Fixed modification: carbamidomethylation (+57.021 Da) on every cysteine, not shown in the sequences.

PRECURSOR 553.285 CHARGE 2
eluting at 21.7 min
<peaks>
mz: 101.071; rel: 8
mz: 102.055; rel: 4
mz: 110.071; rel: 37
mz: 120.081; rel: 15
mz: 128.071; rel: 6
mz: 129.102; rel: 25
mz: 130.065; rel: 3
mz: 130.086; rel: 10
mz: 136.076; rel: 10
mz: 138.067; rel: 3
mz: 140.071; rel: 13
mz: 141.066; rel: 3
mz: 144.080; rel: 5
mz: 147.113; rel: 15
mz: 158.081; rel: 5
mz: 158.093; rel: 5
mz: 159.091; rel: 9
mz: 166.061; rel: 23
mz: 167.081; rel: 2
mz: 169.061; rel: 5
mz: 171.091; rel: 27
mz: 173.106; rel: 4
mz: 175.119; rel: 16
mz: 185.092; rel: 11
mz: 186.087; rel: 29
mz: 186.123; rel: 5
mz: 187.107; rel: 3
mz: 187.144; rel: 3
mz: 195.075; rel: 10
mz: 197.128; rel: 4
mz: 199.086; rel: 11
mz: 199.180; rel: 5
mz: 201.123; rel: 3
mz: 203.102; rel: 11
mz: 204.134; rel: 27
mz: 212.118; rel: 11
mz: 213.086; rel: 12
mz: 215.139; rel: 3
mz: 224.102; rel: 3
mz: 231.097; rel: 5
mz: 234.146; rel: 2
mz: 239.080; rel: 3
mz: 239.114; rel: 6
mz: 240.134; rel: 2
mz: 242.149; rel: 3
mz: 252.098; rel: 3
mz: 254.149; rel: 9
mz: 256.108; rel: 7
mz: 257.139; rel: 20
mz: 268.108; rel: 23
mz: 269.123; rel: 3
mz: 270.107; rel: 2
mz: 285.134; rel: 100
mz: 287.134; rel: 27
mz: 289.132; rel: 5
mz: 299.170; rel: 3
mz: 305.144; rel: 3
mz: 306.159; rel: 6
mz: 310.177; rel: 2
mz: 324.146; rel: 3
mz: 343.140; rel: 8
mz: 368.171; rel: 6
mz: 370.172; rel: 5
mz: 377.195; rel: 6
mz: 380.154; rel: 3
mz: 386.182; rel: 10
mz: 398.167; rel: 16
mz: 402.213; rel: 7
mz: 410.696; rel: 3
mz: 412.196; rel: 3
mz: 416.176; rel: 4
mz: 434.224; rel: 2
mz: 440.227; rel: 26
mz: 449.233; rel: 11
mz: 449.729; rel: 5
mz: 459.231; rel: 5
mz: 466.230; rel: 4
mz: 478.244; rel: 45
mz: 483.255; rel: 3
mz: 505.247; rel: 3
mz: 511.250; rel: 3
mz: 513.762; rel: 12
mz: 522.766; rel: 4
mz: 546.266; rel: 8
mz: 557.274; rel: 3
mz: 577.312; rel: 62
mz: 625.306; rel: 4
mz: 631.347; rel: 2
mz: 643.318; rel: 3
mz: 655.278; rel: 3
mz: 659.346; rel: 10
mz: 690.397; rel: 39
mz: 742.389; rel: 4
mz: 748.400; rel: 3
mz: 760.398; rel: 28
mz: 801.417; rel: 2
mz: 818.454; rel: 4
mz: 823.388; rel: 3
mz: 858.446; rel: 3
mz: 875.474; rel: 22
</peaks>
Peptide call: ETGQIVTAMR
How sure: 99%
Competing matches: none
Mods: none | Calculated mass: 1104.5597 Da | Protein: protein-glutamine gamma-glutamyltransferase (F13A, C0H9Z9) | Residues: 619-628 | Precursor neutral mass: 1104.555 Da | Order not shown by the fragments: E1-T2
Interpreted peaks: 577.312 = y5, 478.244 = y4, 690.397 = y6, 287.134 = TGQ internal, 875.474 = y8, 398.167 = b4-18, 175.119 = y1, 213.086 = b2-18, 203.102 = a2, 101.071 = immonium Q, 377.195 = y3, 306.159 = y2, 158.093 = y1-17, 289.132 = y2-17, 231.097 = b2, 102.055 = a1, 818.454 = y7, 416.176 = b4, 858.446 = y8-17, 511.250 = b5-18, 299.170 = GQI internal, 269.123 = TGQ-18 internal, 270.107 = b3-18

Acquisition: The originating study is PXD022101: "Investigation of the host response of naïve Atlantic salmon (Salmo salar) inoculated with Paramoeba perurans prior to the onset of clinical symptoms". The sample derives from Salmo salar. Digestion was done with trypsin. Recorded with HCD fragmentation (instrument: Q Exactive).